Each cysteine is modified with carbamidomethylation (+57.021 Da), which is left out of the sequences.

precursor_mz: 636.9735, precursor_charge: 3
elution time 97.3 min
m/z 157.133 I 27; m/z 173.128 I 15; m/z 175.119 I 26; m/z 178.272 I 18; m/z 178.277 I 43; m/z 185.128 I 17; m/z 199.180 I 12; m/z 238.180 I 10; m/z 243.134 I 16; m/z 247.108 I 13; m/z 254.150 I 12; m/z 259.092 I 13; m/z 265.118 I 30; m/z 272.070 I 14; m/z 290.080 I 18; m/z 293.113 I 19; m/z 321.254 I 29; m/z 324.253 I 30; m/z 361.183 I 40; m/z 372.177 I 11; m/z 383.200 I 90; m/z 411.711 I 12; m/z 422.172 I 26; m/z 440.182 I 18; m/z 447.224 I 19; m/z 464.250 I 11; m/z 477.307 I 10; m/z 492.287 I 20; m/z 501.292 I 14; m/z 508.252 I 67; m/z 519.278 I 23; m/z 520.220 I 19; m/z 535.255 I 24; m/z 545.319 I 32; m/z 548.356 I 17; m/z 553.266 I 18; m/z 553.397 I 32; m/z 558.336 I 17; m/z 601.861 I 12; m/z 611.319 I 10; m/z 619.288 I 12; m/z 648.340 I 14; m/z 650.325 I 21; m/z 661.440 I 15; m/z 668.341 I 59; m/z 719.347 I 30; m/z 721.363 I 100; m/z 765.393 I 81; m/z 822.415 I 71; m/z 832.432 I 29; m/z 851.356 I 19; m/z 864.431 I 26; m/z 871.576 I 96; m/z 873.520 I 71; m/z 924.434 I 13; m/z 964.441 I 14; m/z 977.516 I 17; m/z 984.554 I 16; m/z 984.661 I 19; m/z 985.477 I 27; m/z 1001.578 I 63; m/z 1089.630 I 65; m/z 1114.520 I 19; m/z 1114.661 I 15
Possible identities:
1. EYFLLEEYGPGFW(+31.99)VK (prob. 0.90)
Modified residues: dioxidation on W13
Molecular formula: C94H125N17O26
Calculated monoisotopic mass: 1907.8982 Da
Precursor mass error: +0.3 ppm
Intensity explained: 33%
Bond coverage: 10 of 14
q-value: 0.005
Organism: Saccharomyces cerevisiae
Assignments:
464.250	y3+ +W(+31.99)VK
611.319	y4+ +F
668.341	y5+ +G
765.393	y6+ +P
383.200	y6++
822.415	y7+ +G
411.711	y7++
985.477	y8+ +Y
1114.520	y9+ +E
293.113	b2+ +EY
440.182	b3+ +F
553.266	b4+ +L
924.434	b7+ +LEE
447.224	y3-NH3+
422.172	b3-H2O+
535.255	b4-H2O+
648.340	b5-H2O+
265.118	a2+
372.177	internal-LEE
520.220	internal-PGFW(+31.99)
619.288	internal-PGFW(+31.99)V

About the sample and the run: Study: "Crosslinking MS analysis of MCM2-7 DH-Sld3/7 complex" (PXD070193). This one is from Saccharomyces cerevisiae. Sample details: run type: fraction series; material: purified MCM2-7 double hexamer-Sld3/Sld7 protein complex; treatment: BS3 crosslinking; dose: 5 mM BS3; extract: tryptic peptides, size exclusion enriched crosslinked peptides; fraction: SEC fraction 10. Cleavage enzyme: trypsin. Acquired on Orbitrap Fusion Lumos.